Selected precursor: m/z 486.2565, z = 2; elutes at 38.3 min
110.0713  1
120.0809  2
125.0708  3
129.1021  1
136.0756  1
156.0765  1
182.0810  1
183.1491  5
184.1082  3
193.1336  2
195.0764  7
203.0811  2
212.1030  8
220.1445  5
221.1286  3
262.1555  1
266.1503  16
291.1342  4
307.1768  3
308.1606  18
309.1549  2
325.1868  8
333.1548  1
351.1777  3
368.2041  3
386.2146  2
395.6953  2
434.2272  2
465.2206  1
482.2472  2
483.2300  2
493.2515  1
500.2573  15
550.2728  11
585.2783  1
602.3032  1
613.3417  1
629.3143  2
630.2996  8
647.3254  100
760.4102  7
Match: NPLPGGRNF
Posterior probability: 0.99
Monoisotopic mass: 970.4985 Da; Error: -0.0 ppm; Explained intensity: 69%; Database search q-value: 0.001; Protein: Cell cycle and apoptosis regulator protein 2 (CCAR2, Q8N163); Species: Homo sapiens; Observed mass: 970.498 Da; Order not fixed by the main ion series: N1-P2, G6-F9
Fragment matches: {"120.0809": "immonium F", "184.1082": "a2", "195.0764": "b2-NH3", "212.1030": "b2", "307.1768": "b3-H2O", "308.1606": "b3-NH3", "325.1868": "b3", "368.2041": "int(PGGR)", "482.2472": "int(PGGRN)", "493.2515": "y4", "550.2728": "y5", "630.2996": "y6-NH3", "647.3254": "y6", "760.4102": "y7"}

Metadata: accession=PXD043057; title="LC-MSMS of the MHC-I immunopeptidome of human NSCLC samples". Sampled organism(s): Homo sapiens. Conditions of this sample: material: lung tumor tissue; clinical group: non-small cell lung carcinoma; extract: MHC class I immunoprecipitation (W6/32), eluted peptides. The peptides went into the measurement without being digested by a protease. The mass spectrometer used for acquisition was orbitrap.